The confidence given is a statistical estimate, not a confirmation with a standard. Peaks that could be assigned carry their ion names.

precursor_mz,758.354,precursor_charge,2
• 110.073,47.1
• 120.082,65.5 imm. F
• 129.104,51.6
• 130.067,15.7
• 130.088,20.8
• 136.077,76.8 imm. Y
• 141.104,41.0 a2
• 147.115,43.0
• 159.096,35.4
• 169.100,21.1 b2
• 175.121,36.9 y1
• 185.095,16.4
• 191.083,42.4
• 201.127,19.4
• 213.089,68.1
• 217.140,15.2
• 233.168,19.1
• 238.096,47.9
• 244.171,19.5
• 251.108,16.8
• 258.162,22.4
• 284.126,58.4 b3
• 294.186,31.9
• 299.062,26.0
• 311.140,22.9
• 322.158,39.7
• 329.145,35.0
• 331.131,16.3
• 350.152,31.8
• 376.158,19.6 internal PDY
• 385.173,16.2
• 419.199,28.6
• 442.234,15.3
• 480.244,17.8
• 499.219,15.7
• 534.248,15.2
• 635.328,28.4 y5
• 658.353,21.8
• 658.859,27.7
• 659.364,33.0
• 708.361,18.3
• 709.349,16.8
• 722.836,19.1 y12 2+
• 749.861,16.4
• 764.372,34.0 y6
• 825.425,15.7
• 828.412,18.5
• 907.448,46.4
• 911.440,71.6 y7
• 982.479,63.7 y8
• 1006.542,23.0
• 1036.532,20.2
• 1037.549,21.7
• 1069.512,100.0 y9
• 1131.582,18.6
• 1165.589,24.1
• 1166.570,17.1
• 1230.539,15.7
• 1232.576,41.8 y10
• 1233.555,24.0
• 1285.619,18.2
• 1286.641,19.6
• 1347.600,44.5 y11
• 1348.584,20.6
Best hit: APDYSAFETDIMR - 0.99
Chemical formula: C66H98N16O23S
Bond coverage: 9 of 12
Protein match: Pre-mRNA-splicing factor SPF27 (BCAS2, O75934)
Protein positions: 55-67
Measured neutral mass: 1514.693 Da
Peptide ends: one end was not made by the enzyme

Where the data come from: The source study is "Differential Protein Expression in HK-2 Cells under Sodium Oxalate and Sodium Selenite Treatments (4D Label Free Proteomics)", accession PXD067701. This one is from Homo sapiens. Recorded for this sample: strain: HK-2; material: cells. Digested with trypsin. Instrument: Q Exactive (fragmentation by HCD).